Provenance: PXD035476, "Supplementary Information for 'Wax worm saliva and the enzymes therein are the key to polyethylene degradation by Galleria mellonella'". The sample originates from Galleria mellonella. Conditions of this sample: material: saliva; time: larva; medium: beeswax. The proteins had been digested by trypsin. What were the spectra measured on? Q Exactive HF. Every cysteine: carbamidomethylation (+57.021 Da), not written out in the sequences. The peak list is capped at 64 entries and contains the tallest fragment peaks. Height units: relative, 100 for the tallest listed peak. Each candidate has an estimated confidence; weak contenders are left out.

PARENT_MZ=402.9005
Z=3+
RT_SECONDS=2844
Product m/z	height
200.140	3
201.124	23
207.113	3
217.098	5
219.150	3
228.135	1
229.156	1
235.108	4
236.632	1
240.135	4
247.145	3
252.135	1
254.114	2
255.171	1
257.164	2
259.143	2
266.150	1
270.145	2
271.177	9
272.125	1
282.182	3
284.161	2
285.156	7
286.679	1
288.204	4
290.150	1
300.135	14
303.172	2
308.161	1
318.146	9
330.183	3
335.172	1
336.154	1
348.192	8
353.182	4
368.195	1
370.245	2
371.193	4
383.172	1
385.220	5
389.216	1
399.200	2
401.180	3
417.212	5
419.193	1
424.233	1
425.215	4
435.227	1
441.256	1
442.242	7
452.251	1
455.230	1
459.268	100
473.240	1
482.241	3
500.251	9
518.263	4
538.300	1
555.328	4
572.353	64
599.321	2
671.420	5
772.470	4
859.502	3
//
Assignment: TVFSTVIGNIR 99%
PTMs: none
Formula: C54H91N15O16
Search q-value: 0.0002
Source protein: Juvenile hormone-binding protein-like (LOC113509632, A0A6J1W7P3)
Residues: 209-219
Species: Galleria mellonella
Precursor neutral mass: 1205.680 Da
Order not shown by the fragments: T1-V2, G8-N9, I10-R11
Fragment annotation: internal-NI-CO (200.140), b2 (201.124), internal-FS-CO (207.113), internal-FS-H2O (217.098), internal-VF-CO (219.150), internal-NI (228.135), internal-FS (235.108), internal-VF (247.145), y2-NH3 (271.177), internal-IGN (285.156), y5++ (286.679), y2 (288.204), internal-FST-H2O (318.146), b3-H2O (330.183), internal-FST (336.154), b3 (348.192), y3-NH3 (385.220), b4-H2O (417.212), b4 (435.227), y4-H2O (441.256), y4-NH3 (442.242), y4 (459.268), b5-H2O (518.263), y5-NH3 (555.328), y5 (572.353), y6 (671.420), y7 (772.470), y8 (859.502)